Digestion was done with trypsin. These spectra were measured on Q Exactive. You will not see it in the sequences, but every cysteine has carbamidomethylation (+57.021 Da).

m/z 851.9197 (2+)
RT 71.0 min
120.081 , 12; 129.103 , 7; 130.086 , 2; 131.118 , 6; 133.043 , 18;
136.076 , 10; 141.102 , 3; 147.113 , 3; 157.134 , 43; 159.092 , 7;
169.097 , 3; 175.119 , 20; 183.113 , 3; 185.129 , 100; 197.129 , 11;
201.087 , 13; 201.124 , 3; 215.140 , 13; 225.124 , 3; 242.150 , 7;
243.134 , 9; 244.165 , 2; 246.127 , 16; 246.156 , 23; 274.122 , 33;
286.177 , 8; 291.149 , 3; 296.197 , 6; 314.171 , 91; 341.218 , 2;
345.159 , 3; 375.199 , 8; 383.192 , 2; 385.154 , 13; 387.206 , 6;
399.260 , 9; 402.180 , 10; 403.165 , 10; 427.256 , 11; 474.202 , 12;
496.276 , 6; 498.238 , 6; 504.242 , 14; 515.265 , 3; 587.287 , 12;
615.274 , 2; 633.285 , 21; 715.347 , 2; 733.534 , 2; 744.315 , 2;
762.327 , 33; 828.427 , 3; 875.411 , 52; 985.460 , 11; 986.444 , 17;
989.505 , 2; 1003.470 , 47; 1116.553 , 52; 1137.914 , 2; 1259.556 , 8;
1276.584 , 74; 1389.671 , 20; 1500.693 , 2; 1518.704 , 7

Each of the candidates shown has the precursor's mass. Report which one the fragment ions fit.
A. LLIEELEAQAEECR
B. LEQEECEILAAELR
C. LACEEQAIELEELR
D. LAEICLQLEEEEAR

Answer D: LAEICLQLEEEEAR.

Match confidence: 99%
Peak annotations:
imm C(cam)	133.043
a2	157.134
y1	175.119
b2	185.129
internal-AE	201.087
internal-EI-CO	215.140
internal-EI-H2O	225.124
internal-LQ	242.150
internal-EI	243.134
internal-IC-CO	246.127
y2	246.156
internal-IC	274.122
a3	286.177
b3	314.171
y3	375.199
internal-EIC-H2O	385.154
internal-ICL	387.206
a4	399.260
internal-CLQ	402.180
internal-EIC	403.165
b4	427.256
internal-AEIC	474.202
y4	504.242
internal-ICLQ	515.265
b5	587.287
y5-H2O	615.274
y5	633.285
y6-H2O	744.315
y6	762.327
b7	828.427
y7	875.411
y8-H2O	985.460
y8-NH3	986.444
y8	1003.470
y9	1116.553
y10-NH3	1259.556
y10	1276.584
y11	1389.671
y12-H2O	1500.693
y12	1518.704